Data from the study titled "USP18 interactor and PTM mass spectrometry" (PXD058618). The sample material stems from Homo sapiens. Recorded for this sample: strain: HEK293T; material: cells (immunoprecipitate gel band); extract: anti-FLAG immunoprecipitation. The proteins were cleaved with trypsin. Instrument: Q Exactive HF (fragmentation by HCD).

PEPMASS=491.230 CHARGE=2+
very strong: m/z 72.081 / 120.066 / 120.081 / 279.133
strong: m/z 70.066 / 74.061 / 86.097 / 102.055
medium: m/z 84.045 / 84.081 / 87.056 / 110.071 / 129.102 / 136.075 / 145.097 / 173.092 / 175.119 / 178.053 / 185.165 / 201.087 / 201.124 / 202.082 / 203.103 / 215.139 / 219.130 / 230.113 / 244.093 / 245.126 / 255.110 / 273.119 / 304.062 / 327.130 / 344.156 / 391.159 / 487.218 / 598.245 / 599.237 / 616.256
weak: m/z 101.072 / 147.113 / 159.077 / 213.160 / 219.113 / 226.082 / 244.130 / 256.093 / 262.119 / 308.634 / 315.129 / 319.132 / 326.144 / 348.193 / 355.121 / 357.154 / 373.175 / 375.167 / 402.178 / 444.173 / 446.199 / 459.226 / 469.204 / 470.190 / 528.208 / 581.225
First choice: TAAENEFVT
Certainty: 0.99
Mods: none
Formula: C42H64N10O17
Intensity explained: 54%
Cleavages seen: 7 of 8
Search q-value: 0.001
Measured neutral mass: 980.445 Da
Order not fixed by the main ion series: T1-A2
Identified fragments: {"72.081": "imm V", "74.061": "a1", "84.045": "imm E-H2O", "87.056": "imm N", "102.055": "y1-H2O", "120.066": "y1", "120.081": "imm F", "145.097": "a2", "173.092": "b2", "201.087": "internal-AE", "201.124": "y2-H2O", "219.130": "y2", "226.082": "internal-EN-H2O", "244.093": "internal-EN", "244.130": "b3", "315.129": "internal-AEN", "348.193": "y3-H2O", "373.175": "b4", "391.159": "internal-NEF", "444.173": "internal-AENE", "469.204": "b5-H2O", "470.190": "b5-NH3", "487.218": "b5", "598.245": "b6-H2O", "599.237": "b6-NH3", "616.256": "b6"}